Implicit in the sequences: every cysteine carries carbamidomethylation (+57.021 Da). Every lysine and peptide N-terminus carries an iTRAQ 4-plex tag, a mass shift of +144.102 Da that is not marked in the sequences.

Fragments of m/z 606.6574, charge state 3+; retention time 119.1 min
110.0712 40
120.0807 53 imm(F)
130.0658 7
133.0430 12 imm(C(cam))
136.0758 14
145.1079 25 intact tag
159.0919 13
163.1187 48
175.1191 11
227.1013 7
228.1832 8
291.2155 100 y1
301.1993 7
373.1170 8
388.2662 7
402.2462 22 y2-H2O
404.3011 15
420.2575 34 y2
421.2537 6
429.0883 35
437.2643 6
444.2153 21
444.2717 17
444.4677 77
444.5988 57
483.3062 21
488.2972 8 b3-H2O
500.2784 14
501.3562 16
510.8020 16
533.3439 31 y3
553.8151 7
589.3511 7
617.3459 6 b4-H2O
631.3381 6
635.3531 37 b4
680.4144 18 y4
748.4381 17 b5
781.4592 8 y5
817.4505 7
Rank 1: IFTELCETFLEK
Confidence in the match: near certain
Modified residues: only the fixed ones; Formula: C78[13C]6H132N16[15N]2O24S; Backbone bonds with an ion: 7 of 11; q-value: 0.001; From protein: Transportin-3 (TNPO3, Q9Y5L0); Protein positions: 298-309; Organism: Homo sapiens

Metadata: The origin of the sample is Homo sapiens. Conditions of this sample: strain: HCT116; material: cells; health: colorectal cancer; itraq mix: metastatic clone (116, 117) vs non-metastatic parent clone (114, 115). Peptides were generated by digestion with trypsin. The mass spectrometer was LTQ Orbitrap Velos.